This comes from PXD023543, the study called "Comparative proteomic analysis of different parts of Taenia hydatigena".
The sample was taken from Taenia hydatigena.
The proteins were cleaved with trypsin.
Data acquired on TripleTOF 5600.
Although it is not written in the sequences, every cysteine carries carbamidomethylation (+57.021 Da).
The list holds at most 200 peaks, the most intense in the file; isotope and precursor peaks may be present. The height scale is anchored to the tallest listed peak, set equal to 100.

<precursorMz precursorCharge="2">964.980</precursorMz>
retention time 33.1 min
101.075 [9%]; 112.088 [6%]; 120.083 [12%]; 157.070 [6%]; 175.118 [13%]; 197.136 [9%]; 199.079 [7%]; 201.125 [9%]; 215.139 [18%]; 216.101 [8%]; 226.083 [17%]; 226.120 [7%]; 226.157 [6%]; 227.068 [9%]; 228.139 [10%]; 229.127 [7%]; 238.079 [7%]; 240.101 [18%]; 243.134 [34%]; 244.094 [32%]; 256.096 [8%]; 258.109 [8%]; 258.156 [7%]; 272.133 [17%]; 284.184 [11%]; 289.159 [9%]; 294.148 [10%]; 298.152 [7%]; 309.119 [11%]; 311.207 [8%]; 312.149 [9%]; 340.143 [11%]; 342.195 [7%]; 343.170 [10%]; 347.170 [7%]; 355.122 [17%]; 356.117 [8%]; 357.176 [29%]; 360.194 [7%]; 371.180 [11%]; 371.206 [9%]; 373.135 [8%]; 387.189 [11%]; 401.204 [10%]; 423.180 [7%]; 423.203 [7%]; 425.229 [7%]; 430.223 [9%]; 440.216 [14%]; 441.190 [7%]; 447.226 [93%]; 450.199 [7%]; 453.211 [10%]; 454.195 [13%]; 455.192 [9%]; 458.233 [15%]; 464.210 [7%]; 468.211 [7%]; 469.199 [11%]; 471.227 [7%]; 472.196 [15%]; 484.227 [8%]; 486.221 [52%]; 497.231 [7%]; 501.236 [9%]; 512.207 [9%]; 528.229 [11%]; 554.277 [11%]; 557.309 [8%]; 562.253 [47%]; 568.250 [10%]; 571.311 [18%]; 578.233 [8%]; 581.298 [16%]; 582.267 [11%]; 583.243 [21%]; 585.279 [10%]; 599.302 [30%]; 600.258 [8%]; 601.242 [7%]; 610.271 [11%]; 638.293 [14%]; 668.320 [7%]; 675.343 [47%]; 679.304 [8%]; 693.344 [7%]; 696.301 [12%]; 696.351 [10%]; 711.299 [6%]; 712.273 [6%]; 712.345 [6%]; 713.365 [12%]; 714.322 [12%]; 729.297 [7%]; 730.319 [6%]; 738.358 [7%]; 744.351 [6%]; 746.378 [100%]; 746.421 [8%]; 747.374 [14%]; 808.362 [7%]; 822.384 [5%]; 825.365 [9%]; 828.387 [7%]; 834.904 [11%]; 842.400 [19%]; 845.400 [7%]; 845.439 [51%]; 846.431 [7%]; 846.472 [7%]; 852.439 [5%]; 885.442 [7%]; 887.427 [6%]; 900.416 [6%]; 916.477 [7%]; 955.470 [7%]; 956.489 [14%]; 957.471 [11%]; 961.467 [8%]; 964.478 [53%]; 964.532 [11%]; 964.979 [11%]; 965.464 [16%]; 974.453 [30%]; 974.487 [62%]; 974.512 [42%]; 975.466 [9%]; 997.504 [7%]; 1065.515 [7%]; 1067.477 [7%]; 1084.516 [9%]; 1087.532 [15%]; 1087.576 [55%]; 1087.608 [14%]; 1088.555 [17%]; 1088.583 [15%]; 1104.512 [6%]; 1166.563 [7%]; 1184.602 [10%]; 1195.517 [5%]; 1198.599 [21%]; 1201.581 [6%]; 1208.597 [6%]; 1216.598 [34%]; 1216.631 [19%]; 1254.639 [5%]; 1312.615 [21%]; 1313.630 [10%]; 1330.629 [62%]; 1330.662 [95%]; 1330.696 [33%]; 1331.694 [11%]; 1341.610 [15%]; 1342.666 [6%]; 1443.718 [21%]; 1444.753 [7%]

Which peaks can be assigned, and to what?
112.09 is imm. R-NH3, 175.12 is y1, 215.14 is a2, 243.13 is b2, 244.09 is QD internal, 258.11 is EQ internal, 272.13 is y2-NH3, 289.16 is y2, 343.17 is y3-NH3, 355.12 is EQD-H2O internal, 357.18 is QDI internal, 360.19 is y3, 373.14 is EQD internal, 387.19 is ALDS internal, 447.23 is y4, 468.21 is b4-H2O, 469.20 is b4-NH3, 486.22 is b4, 562.25 is y5, 571.31 is a5, 581.30 is b5-H2O, 582.27 is b5-NH3, 599.30 is b5, 675.34 is y6, 713.37 is y13-H2O++, 746.38 is y7, 825.37 is b7-NH3, 834.90 is y15-H2O++, 842.40 is b7, 845.44 is y8, 955.47 is b8, 956.49 is y9-H2O, 957.47 is y9-NH3, 964.98 is precursor++, 974.49 is y9, 1067.48 is b9-NH3, 1084.52 is b9, 1087.58 is y10, 1088.58 is y10 iso1, 1166.56 is b10-NH3, 1198.60 is y11-H2O, 1216.63 is y11, 1254.64 is b11, 1330.66 is y12, 1443.72 is y13

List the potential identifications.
{"LEQDINELEVALDSANR": 0.99}

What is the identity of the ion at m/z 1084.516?
The ion b9 gives the peak at m/z 1084.516; it corresponds to the first 9 residues (LEQDINELE), charge 1+.